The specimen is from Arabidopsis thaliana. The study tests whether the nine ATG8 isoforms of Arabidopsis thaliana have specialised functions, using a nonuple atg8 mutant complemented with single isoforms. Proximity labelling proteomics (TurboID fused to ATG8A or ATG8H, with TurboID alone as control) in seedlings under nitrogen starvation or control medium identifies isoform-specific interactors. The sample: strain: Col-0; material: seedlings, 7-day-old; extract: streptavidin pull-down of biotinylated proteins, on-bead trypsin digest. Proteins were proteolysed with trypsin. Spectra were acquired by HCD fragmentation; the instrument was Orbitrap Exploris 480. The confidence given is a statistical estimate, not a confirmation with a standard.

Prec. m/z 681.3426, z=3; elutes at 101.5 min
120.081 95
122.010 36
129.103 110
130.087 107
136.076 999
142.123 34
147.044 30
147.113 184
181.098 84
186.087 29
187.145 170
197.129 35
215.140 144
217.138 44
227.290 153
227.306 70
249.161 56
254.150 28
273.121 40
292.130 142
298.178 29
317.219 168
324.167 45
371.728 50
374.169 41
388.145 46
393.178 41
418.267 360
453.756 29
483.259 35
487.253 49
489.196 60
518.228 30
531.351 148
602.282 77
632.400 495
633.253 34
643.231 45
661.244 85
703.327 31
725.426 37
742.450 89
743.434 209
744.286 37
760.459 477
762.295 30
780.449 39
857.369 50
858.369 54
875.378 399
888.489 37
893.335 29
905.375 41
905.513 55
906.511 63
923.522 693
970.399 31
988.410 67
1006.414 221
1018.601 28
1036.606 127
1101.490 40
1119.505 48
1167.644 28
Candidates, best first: {"ITSGQDTGDMLYQTITGLK": "99%"}
Backbone bonds with an ion: 13 of 18 | Precursor neutral mass: 2041.006 Da
Ion assignments: {"y1": 147.113, "y3": 317.219, "y4": 418.267, "y5": 531.351, "y6": 632.400, "y7": 760.459, "y8": 923.522, "y9": 1036.606, "y10": 1167.644, "b2": 215.140, "b5": 487.253, "b6": 602.282, "b7": 703.327, "b9": 875.378, "b10": 1006.414, "b11": 1119.505, "y1-H2O": 129.103, "y1-NH3": 130.087, "y7-H2O": 742.450, "y7-NH3": 743.434, "y7-H2O²⁺": 371.728, "y8-H2O": 905.513, "y8-NH3²⁺": 453.756, "y9-H2O": 1018.601, "b2-H2O": 197.129, "b9-H2O": 857.369, "b10-H2O": 988.410, "b11-H2O": 1101.490, "a2": 187.145, "internal GQ": 186.087, "internal SGQ": 273.121, "internal YQ": 292.130, "internal TSGQ": 374.169, "internal SGQD": 388.145, "internal YQT": 393.178, "imm. Y": 136.076, "b9-H2O iso1": 858.369, "y8-H2O iso1": 906.511}